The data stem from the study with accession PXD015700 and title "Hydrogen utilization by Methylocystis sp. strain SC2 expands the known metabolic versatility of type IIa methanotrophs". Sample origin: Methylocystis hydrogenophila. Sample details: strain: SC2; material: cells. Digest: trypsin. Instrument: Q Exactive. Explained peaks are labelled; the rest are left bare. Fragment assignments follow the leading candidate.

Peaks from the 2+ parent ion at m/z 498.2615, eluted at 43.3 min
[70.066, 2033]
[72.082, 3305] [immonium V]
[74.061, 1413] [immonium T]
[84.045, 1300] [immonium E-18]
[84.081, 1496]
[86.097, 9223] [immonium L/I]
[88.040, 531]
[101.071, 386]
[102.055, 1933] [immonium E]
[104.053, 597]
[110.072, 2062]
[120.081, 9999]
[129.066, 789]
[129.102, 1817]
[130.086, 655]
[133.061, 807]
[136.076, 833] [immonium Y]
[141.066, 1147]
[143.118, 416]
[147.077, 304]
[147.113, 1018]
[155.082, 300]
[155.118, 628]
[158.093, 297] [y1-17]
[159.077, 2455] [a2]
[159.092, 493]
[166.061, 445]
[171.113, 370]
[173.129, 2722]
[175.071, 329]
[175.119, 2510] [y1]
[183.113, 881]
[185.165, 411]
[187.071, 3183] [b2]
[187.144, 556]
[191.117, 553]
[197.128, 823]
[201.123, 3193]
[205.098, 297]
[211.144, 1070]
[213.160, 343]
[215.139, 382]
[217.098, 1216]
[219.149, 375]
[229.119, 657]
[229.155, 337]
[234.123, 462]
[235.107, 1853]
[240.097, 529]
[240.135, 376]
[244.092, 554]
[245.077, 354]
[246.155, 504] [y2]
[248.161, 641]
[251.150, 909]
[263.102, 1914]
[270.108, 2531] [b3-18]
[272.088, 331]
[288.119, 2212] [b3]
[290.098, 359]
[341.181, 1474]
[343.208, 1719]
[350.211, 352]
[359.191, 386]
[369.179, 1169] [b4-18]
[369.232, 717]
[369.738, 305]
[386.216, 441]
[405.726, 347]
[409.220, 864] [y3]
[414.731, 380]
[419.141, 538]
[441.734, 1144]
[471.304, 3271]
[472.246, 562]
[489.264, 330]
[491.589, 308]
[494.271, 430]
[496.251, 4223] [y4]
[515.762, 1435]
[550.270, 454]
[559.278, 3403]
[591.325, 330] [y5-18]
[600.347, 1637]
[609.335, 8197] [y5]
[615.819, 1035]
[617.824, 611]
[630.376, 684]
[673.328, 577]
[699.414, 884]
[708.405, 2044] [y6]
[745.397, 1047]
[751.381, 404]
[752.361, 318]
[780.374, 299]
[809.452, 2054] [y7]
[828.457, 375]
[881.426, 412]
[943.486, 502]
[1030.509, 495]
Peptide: GETVLSYAR (secure)
Monoisotopic mass: 994.5084 Da; Error: +0.1 ppm; Share of listed intensity explained: 40%; Backbone bonds with an ion: 7 of 8; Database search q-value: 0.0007; Stretches of unproven order: G1-E2